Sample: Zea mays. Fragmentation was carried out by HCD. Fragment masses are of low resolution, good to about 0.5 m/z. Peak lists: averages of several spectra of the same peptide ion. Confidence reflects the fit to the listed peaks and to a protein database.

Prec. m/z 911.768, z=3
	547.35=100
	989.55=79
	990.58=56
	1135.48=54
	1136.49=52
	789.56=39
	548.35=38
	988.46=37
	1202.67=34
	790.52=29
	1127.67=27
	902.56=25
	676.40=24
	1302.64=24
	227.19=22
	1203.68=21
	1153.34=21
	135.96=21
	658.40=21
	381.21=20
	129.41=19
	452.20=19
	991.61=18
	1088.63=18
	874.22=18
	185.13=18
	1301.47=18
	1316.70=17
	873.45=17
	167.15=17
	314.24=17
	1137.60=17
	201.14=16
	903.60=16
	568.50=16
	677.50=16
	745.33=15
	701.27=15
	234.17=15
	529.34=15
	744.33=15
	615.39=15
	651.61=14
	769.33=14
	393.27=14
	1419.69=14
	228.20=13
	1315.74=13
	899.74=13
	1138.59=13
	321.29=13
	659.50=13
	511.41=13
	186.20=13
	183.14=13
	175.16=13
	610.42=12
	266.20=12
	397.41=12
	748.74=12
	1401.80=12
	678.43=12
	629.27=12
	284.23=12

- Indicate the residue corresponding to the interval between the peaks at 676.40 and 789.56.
  They sit 113.16 apart, and that matches leucine or isoleucine (L/I) (residue mass 113.08).

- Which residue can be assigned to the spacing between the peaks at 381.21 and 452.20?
  The gap amounts to 70.99; the matching residue is alanine (A) at residue mass 71.04.

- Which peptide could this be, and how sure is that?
  DQHAYEEDFPSVLNVSILEPESSK (prob. 99%)

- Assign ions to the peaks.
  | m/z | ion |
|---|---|
| 234.17 | y2 |
| 321.29 | y3 |
| 381.21 | b3 |
| 452.20 | b4 |
| 529.34 | y5-18 |
| 547.35 | y5 |
| 548.35 | y5 13C |
| 568.50 | b9^2 |
| 615.39 | b5 |
| 658.40 | y12^2 or y6-18 |
| 676.40 | y6 |
| 744.33 | b6 |
| 789.56 | y7 |
| 902.56 | y8 |
| 903.60 | y8 13C |
| 988.46 | b8 |
| 989.55 | y9 |
| 990.58 | y9 13C |
| 1088.63 | y10 |
| 1135.48 | b9 |
| 1202.67 | y11 |
| 1203.68 | y11 13C |
| 1301.47 | b11-18 or y23-17^2 |
| 1315.74 | y12 |

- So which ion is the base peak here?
  That's y5 at m/z 547.35, in other words the last 5 residues (PESSK), charge 1+.

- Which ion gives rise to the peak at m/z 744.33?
  Peak m/z 744.33 -> b6: the first 6 residues (DQHAYE), charge 1+.